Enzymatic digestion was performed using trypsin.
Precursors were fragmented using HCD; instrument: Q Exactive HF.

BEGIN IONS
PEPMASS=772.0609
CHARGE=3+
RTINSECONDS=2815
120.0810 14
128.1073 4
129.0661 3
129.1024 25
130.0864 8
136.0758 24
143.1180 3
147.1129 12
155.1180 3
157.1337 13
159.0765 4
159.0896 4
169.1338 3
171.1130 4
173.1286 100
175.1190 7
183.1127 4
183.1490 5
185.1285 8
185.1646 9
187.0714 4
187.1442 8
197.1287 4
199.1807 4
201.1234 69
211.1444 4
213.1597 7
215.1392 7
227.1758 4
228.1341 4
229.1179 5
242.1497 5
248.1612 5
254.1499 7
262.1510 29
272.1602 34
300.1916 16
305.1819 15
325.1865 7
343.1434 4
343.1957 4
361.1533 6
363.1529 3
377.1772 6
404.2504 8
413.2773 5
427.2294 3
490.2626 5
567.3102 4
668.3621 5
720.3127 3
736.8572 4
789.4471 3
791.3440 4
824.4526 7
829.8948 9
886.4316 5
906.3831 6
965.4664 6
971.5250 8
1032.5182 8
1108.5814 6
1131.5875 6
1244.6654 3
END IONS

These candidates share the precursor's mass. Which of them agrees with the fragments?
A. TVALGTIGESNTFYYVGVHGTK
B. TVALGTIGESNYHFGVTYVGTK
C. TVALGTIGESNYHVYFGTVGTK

Candidate B. In terms of matched b and y ions, the counts are 9 for A, 15 for B and 12 for C.

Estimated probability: 99%
Annotated peaks:
y1+: 147.11
y2+: 248.16
y3+: 305.18
y4+: 404.25
y5+: 567.31
y6+: 668.36
y8+: 824.45
y9+: 971.53
y10+: 1108.58
y13++: 736.86
y15++: 829.89
y16++: 886.43
y18++: 965.47
b2+: 201.12
b3+: 272.16
y1-H2O+: 129.10
y1-NH3+: 130.09
b2-H2O+: 183.11
b3-H2O+: 254.15
a2+: 173.13
int(VA-CO): 143.12
int(AL-CO): 157.13
int(GT): 159.08
int(VA): 171.11
int(AL): 185.13
int(GE): 187.07
int(TI-CO): 187.14
int(TI-H2O): 197.13
int(TI): 215.14
int(ALG): 242.15
int(ALGT): 343.20
Imm-F: 120.08
Imm-Y: 136.08